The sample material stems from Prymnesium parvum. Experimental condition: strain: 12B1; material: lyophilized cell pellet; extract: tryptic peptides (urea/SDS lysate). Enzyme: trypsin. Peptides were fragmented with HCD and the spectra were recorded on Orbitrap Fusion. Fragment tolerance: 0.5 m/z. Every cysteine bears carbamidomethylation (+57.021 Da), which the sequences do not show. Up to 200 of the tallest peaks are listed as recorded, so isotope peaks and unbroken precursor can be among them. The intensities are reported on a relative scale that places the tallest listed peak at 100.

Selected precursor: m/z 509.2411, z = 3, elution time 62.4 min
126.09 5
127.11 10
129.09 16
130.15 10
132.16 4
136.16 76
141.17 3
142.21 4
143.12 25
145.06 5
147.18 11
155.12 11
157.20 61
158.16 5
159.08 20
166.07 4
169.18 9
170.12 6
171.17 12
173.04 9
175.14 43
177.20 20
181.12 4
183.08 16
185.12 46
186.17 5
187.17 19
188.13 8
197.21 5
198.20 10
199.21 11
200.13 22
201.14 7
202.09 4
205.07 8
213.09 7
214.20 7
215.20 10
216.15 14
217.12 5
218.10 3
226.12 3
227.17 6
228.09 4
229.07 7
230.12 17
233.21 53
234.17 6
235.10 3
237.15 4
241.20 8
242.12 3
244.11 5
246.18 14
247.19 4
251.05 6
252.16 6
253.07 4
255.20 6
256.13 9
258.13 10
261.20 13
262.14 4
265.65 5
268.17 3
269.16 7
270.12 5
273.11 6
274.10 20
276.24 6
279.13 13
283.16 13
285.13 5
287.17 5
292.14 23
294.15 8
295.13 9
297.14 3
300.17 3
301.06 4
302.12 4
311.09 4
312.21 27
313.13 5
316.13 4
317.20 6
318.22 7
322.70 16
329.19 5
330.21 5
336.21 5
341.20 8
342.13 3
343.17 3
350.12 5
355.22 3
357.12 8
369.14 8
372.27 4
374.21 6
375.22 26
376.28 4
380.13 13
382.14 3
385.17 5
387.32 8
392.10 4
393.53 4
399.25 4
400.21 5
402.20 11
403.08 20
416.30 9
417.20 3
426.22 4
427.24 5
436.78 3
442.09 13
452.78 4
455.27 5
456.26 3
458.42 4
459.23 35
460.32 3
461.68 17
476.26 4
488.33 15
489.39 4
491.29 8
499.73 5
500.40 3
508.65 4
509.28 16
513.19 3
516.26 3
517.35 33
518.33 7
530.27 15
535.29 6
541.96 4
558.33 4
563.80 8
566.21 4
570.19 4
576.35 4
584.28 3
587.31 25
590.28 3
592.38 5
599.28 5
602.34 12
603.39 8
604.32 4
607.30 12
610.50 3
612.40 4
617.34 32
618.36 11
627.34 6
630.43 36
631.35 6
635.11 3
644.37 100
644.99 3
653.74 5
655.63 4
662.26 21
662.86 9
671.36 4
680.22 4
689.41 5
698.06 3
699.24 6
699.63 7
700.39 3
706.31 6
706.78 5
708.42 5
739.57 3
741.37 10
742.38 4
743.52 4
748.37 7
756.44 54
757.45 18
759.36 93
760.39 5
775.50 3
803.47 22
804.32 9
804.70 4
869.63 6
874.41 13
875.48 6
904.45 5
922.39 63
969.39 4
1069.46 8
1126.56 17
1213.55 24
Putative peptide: LAQSGFYDGGAFHR - very high, 99%
PTMs: none; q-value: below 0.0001; Species: Prymnesium parvum; Order taken from the database: L1-A2
Peaks accounted for:
136.16: Y immonium
175.14: y1
185.12: b2
230.12: y3^2
294.15: y2-18 or y5^2
295.13: b3-18 or y2-17
312.21: y2
322.70: y6^2
375.22: b7-18^2
380.13: y7^2
400.21: b4
459.23: y3
460.32: y3+i
530.27: y4
587.31: y5
607.30: y11^2
644.37: y6
741.37: y7-18
742.38: y7-18+i
759.36: y7
760.39: y7+i
922.39: y8
1069.46: y9
1126.56: y10
1213.55: y11